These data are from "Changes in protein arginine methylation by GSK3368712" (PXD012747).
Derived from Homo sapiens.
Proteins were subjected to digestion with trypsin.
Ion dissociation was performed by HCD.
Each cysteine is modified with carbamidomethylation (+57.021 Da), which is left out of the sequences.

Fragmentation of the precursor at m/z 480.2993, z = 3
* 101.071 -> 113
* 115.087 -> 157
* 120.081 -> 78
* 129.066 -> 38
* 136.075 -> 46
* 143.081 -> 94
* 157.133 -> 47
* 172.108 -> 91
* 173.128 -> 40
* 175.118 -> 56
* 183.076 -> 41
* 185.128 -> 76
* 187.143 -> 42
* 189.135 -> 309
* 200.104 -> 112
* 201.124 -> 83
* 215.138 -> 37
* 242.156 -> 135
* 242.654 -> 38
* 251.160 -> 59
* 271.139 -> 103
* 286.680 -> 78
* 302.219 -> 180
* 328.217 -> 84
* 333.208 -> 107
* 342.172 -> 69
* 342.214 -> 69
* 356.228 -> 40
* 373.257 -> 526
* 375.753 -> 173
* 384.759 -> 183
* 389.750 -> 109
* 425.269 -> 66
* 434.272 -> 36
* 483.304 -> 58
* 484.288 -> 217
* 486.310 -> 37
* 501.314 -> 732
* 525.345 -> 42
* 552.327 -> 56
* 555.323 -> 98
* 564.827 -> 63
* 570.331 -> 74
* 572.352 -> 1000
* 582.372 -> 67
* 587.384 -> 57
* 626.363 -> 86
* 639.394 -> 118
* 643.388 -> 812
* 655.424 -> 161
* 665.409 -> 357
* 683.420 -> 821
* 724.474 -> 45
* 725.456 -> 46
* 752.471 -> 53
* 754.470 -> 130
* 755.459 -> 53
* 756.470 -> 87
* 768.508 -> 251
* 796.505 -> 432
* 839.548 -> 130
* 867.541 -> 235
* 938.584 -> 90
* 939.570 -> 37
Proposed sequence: LLR(+14.02)GAGTLAAQALR(+14.02) (confidence 85%)
PTMs: methylation on R3 and methylation on R14
Formula: C63H115N21O17
Monoisotopic mass: 1437.8780 Da
Mass error: -1.3 ppm
Bond coverage: 8 of 13
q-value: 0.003
From protein: Cytochrome c oxidase subunit 5B, mitochondrial (COX5B, P10606)
Observed mass: 1437.876 Da
Order not shown by the fragments: L1-G6
Assigned peaks: {"101.071": "Q immonium", "115.087": "int. AA-CO", "129.066": "int. GA", "143.081": "int. AA", "157.133": "int. LA-CO", "172.108": "y1-NH3", "185.128": "int. LA", "187.143": "int. TL-CO", "189.135": "y1", "200.104": "int. AQ", "215.138": "int. TL", "251.160": "y4++", "271.139": "int. AAQ", "286.680": "y5++", "302.219": "y2", "333.208": "b7-H2O++", "342.214": "b7++", "356.228": "y3-NH3", "373.257": "y3", "389.750": "b8-H2O++", "425.269": "b9-H2O++", "434.272": "b9++", "483.304": "y4-H2O", "484.288": "y4-NH3", "501.314": "y4", "555.323": "y5-NH3", "572.352": "y5", "582.372": "b6", "626.363": "y6-NH3", "643.388": "y6", "655.424": "a7", "665.409": "b7-H2O", "683.420": "b7", "756.470": "y7", "768.508": "a8", "796.505": "b8", "839.548": "a9", "867.541": "b9", "938.584": "b10"}